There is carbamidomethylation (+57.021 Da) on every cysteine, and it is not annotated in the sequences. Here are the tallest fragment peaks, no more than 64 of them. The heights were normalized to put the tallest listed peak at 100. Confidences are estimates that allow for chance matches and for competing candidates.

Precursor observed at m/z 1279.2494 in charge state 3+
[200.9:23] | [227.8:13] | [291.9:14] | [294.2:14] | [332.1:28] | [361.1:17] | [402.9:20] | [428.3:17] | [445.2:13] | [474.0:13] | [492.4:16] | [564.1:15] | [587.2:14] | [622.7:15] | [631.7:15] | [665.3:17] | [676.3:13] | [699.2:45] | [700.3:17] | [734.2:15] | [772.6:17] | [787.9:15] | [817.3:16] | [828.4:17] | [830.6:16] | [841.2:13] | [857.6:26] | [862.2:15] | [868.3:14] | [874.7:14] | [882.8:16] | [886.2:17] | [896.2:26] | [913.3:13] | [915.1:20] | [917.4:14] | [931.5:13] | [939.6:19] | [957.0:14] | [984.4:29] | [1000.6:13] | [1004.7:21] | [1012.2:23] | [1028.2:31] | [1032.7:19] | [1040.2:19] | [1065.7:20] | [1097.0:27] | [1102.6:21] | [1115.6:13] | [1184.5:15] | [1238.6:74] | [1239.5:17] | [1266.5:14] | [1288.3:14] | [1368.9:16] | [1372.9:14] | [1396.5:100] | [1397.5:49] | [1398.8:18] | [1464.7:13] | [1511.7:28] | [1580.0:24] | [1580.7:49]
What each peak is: {"564.1": "y6", "665.3": "y7", "828.4": "y8", "984.4": "y10", "1184.5": "y12", "1396.5": "y14", "699.2": "y14 2+", "1511.7": "y15", "857.6": "y17 2+", "1065.7": "y21 2+", "1580.7": "y30 2+", "200.9": "b2", "332.1": "b3", "445.2": "b4", "676.3": "b6", "1012.2": "b18 2+", "1097.0": "b20 2+", "587.2": "b5-H2O", "1397.5": "y14 isotope"}
Sequence: EAMLCAPATDNRM[Oxidation]DLFLGVAMDPDAEGVYTTGTSAK as its M+1 isotope
Estimated probability: 0.65
Close rivals: EAMLCAPATDN[Deamidated]RM[Oxidation]DLFLGVAMDPDAEGVYTTGTSAK (0.10); EAMLCAPATDN[Deamidated]RMDLFLGVAM[Oxidation]DPDAEGVYTTGTSAK (0.05)
From protein: Uncharacterized protein (HMPREF0389_00797, D6GQ22)
Location: 249-284
Species: Filifactor alocis

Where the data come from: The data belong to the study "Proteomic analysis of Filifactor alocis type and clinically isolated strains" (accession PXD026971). The sample material stems from Filifactor alocis. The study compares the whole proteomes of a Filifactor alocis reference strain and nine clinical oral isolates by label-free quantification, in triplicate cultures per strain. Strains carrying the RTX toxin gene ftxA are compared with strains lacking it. The protease here was trypsin. Tandem mass spectra were obtained on Orbitrap Fusion by means of HCD fragmentation. Expect fragment mass errors of up to 0.5 m/z.